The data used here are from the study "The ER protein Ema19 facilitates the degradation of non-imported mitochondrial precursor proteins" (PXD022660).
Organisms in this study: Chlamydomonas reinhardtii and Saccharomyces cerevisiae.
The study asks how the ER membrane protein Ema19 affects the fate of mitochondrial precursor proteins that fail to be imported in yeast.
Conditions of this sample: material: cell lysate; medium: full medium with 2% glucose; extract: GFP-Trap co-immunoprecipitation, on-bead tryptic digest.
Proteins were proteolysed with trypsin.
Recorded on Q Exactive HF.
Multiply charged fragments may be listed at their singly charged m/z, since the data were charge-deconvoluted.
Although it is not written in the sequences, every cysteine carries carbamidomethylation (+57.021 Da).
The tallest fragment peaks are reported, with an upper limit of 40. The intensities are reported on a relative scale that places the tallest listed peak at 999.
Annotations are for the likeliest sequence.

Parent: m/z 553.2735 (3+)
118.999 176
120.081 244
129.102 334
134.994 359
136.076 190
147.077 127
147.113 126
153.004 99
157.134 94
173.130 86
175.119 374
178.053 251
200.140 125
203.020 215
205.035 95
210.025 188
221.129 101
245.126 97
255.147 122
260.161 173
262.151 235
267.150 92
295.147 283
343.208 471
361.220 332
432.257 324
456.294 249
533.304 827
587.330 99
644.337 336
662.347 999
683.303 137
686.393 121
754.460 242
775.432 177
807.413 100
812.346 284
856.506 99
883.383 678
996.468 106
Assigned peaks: 175.119 y1+ +R | 262.151 y2+ +S | 361.220 y3+ +V | 432.257 y4+ +A | 533.304 y5+ +T | 662.347 y6+ +E | 775.432 y7+ +I | 683.303 b5+ | 812.346 b6+ +E | 883.383 b7+ +A | 996.468 b8+ +I | 245.126 y2-NH3+ | 343.208 y3-H2O+ | 644.337 y6-H2O+ | 120.081 immonium F | 136.076 immonium Y
Candidates:
#1 KEYFDEAIETAVSR | secure
Modifications: none
Formula: C73H112N18O26
Theoretical neutral mass: 1656.7995 Da
Error: -0.5 ppm
Cleavages seen: 9 of 13
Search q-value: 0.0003
Source protein: Isoleucine--tRNA ligase, cytoplasmic (ILS1, P09436)
Location: 813-826
Precursor neutral mass: 1656.799 Da